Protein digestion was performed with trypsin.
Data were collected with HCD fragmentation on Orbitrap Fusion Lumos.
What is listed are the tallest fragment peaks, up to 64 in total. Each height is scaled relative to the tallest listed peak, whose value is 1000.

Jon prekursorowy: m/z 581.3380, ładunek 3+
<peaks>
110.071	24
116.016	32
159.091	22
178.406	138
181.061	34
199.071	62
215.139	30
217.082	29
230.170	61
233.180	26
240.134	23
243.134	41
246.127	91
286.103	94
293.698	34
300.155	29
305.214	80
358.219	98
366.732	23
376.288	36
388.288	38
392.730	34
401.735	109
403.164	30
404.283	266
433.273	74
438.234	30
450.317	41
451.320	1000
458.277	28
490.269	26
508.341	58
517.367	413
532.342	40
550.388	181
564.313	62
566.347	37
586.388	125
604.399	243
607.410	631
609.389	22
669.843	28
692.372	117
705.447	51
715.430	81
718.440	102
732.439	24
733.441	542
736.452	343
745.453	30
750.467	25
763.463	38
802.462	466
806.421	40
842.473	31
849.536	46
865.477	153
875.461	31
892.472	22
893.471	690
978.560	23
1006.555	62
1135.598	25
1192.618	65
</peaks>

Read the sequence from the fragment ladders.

The precursor's neutral mass is 1740.992 Da, given m/z 581.3380 and charge 3+.

y ladder as read from the C-terminus, with water plus a proton (19.018) as the base:
y1 451.320: +432.302 = K(+304.21)
y2 550.388: +99.068 = V
y3 607.410: +57.022 = G
y4 736.452: +129.042 = E
y5 849.536: +113.084 = L/I
Subtracting the last y ion from MH+: 892.46 = an unread stretch

Starting from a proton (1.007), the b series reads from the N-terminus:
b1 404.283: +403.276 = V with the terminal +304.21
b2 517.367: +113.084 = L/I
b3 604.399: +87.032 = S
b4 733.441: +129.042 = E
b5 893.471: +160.030 = C(+57.02)
b6 1006.555: +113.084 = L/I
b7 1135.598: +129.043 = E
b8 1192.618: +57.020 = G
From the final b ion to the whole peptide (MH+ minus water): 531.37 = a gap that fits K(+304.21) + V (order open)

The peptide that matches is (+304.21)-VLSEC(+57.02)IEGVK(+304.21), with a calculated mass of 1740.994 Da. Note that the steps do not separate L from I.

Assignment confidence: confident
Interpreted peaks: 199.07 internal SE-H2O, 215.14 internal IE-CO, 217.08 internal SE, 243.13 internal IE, 300.16 internal IEG, 305.21 cleaved tag, 376.29 a1, 403.16 internal EC(+57.02)I, 404.28 b1, 451.32 y1, 517.37 b2, 550.39 y2, 586.39 b3-H2O, 604.40 b3, 607.41 y3, 705.45 a4, 715.43 b4-H2O, 718.44 y4-H2O, 733.44 b4, 736.45 y4, 849.54 y5, 865.48 a5, 875.46 b5-H2O, 893.47 b5, 978.56 a6, 1006.56 b6, 1135.60 b7, 1192.62 b8